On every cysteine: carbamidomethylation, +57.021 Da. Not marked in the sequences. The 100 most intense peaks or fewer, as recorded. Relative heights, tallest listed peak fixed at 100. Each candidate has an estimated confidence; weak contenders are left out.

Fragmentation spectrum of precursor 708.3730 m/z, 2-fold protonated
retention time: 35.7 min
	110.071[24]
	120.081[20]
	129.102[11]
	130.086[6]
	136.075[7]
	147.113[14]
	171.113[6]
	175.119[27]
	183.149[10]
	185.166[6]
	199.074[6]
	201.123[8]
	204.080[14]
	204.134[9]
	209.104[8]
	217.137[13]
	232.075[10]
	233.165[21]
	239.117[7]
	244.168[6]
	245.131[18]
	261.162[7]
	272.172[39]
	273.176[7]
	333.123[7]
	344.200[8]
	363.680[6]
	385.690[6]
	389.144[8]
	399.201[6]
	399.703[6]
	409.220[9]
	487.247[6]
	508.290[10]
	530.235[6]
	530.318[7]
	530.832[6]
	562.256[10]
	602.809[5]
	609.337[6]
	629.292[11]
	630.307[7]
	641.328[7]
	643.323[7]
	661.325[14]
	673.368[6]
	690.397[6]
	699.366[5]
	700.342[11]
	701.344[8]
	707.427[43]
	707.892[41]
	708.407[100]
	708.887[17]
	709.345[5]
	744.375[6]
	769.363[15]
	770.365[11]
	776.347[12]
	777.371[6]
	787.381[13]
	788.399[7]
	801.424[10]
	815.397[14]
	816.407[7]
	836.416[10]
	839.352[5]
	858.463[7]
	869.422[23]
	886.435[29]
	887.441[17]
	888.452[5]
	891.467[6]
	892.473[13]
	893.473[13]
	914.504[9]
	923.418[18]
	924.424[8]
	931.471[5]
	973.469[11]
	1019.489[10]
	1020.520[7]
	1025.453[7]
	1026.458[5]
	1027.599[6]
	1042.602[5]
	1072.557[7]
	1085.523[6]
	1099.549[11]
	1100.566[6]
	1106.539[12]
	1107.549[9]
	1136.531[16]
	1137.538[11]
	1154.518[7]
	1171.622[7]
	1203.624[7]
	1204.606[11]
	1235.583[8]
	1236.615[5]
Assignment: MLVVHDGFEGLAK 0.99
Elemental formula: C64H102N16O18S; Monoisotopic mass: 1414.7279 Da; Precursor error: +2.5 ppm; Backbone bonds with an ion: 6 of 12; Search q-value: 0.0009; Protein: ATP-dependent 6-phosphofructokinase, muscle type (PFKM, Q0IIG5); Protein positions: 432-444; Taxon: Bos taurus; Measured neutral mass: 1414.731 Da; Order taken from the database: M1-L2, D6-G10, L11-A12
Explained peaks: 110.071 (immonium H); 120.081 (immonium F); 245.131 (b2+); 147.113 (y1+); 217.137 (a2+); 129.102 (y1-H2O+); 973.469 (y9+); 836.416 (y8+); 344.200 (b3+); 201.123 (y2-NH3+); 1171.622 (y11+); 1072.557 (y10+); 487.247 (y9++); 1085.523 (b10+); 130.086 (y1-NH3+); 699.366 (precursor-H2O++)
Likely also present: HTFSGVASVESSSGEAFHVGK, charge 3, m/z 707.34; its peaks: 204.134 (y2+); 239.117 (b2+); 530.235 (b5+); 700.342 (b7+); 787.381 (b8+); 931.471 (y9+)

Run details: This sample is of Bos taurus origin. Experimental condition: strain: Holstein; material: rumen epithelium. For digestion, trypsin was used. Instrument: Q Exactive HF; fragmentation: HCD.